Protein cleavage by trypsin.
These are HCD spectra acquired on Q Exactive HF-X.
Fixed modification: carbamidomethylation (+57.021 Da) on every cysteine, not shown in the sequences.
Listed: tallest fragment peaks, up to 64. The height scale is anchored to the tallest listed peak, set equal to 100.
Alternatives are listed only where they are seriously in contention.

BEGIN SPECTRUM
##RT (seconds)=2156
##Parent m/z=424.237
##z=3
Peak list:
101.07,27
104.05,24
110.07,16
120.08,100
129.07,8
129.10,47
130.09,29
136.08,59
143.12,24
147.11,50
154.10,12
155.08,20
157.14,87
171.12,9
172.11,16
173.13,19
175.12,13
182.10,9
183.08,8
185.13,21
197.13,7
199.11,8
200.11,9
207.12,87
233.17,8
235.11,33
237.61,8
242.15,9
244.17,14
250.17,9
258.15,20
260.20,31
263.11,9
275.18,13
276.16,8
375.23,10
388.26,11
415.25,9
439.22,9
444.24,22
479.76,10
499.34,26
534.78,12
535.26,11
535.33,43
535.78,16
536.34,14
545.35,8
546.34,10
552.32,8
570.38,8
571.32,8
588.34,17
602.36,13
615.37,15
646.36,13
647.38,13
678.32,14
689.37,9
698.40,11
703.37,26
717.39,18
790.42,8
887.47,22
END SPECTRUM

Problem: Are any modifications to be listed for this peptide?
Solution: No modification to report.

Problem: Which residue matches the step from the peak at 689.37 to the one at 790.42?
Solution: Spacing 101.05 -> threonine (T), residue mass 101.05.

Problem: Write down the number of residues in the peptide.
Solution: The peptide has 11 residues.

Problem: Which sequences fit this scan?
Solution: ALQAPTHLYEK
Assignment confidence: secure, 99%

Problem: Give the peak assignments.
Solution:
m/z 157.14: a2
m/z 136.08: Y immonium
m/z 147.11: y1
m/z 129.10: y1-H2O
m/z 130.09: y1-NH3
m/z 101.07: Q immonium
m/z 444.24: y7^2+
m/z 887.47: y7
m/z 185.13: b2
m/z 258.15: y2-H2O
m/z 110.07: H immonium
m/z 534.78: y9-H2O^2+
m/z 479.76: y8^2+
m/z 439.22: y3
m/z 689.37: y5
m/z 552.32: y4
m/z 790.42: y6
m/z 276.16: y2

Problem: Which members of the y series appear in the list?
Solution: y1, y2, y3, y4, y5, y6, y7 and y8.

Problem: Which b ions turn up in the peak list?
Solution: b2.

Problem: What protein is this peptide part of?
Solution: NH(3)-dependent NAD(+) synthetase (nadE, A0AAW9K926, Carnobacterium maltaromaticum), residues 199 to 209.